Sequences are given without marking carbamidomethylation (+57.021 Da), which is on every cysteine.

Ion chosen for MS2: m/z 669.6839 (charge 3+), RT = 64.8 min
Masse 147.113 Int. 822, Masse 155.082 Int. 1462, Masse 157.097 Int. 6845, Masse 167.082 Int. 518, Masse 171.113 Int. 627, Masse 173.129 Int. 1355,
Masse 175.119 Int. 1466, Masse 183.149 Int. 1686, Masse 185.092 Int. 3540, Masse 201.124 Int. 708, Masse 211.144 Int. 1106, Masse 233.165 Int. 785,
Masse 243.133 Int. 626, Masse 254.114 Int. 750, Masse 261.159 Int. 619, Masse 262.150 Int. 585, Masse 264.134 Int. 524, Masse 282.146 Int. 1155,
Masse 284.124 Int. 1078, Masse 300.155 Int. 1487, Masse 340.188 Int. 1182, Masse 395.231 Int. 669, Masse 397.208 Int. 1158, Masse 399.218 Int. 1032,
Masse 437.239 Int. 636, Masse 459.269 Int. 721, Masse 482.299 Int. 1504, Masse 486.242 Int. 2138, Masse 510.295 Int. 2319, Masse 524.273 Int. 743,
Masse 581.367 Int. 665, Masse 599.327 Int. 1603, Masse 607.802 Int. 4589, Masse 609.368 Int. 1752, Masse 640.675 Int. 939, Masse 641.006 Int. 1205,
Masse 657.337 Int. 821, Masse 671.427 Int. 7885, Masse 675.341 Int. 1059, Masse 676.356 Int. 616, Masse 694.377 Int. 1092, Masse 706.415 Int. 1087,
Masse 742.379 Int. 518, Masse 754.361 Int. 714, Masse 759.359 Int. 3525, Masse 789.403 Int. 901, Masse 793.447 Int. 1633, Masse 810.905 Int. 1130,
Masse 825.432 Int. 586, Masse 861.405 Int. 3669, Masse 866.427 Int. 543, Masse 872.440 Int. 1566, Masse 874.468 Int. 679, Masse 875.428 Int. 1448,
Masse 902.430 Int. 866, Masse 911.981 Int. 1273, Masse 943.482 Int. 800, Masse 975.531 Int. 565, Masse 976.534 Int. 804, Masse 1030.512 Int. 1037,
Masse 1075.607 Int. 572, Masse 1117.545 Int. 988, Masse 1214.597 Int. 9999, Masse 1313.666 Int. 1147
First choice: SPPLEGLVPSSALCISHSR
Posterior probability: 0.99
Formula: C86H143N25O28S; Calculated monoisotopic mass: 2006.0255 Da; Bond coverage: 16 of 18; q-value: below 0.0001; Protein: Kalirin (KALRN, O60229); Location: 1694-1712; Species: Homo sapiens; Order taken from the database: G6-L7, S16-H17
Interpreted peaks:
mz,ion
157.10,a(2)
167.08,b(2)-H2O
171.11,int GL
173.13,int IS-CO
175.12,y(1)
183.15,int PL-CO
185.09,b(2)
201.12,int IS
211.14,int PL
243.13,int LE
262.15,y(2)
264.13,b(3)-H2O
282.15,b(3)
300.16,int LEG
340.19,int PLE
395.23,b(4)
397.21,int PLEG
437.24,int PPLE
486.24,y(4)
510.30,int PLEGL
524.27,b(5)
599.33,y(5)
607.80,y(11)^2+
640.68,y(18)^3+
641.01,y(18)^3+ isotope
657.34,y(12)^2+
694.38,b(7)
759.36,y(6)
793.45,b(8)
872.44,y(7)
911.98,y(17)^2+
943.48,y(8)
1030.51,y(9)
1117.55,y(10)
1214.60,y(11)
1313.67,y(12)

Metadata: The study covers Homo sapiens and Mus musculus. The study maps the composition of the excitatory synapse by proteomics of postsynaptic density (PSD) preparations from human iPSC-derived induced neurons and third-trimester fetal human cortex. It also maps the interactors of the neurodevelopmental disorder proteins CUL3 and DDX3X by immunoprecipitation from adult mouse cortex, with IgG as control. Peptides were generated by digestion with trypsin. Fragmentation was carried out by HCD, with Q Exactive as the instrument.